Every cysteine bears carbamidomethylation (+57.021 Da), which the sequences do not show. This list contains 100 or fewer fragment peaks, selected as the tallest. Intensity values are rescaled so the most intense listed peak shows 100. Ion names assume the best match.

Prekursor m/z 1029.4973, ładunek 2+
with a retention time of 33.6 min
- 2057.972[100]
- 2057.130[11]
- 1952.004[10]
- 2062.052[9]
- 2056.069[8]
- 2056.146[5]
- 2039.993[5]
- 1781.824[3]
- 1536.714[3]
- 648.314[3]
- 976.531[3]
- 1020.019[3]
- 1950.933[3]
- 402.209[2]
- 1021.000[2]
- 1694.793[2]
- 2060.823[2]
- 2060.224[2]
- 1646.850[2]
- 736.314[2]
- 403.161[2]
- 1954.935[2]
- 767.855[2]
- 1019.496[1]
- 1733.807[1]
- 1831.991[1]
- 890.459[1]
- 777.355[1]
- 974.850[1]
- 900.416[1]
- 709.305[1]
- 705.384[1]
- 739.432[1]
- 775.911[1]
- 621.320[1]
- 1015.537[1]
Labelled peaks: 1694.793 [y14], 1781.824 [y15], 648.314 [b5], 777.355 [b6], 2057.972 [p]
Proposed peptides: {"YLSHFEEYVEEDVASLK": "90%"}
Mods: none; Chemical formula: C94H136N20O32; Precursor mass error: +8.3 ppm; Intensity explained: 55%; Cleavages seen: 4 of 16; Observed mass: 2056.980 Da

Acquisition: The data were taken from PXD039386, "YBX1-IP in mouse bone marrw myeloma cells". This one is from Mus musculus. Sample details: material: bone marrow myeloma cells; treatment: immunoprecipitation with anti-YBX1 antibody; extract: YBX1 immunoprecipitate, in-gel trypsin digest. Proteolytic enzyme: trypsin. Data were collected with CID fragmentation on Q Exactive HF.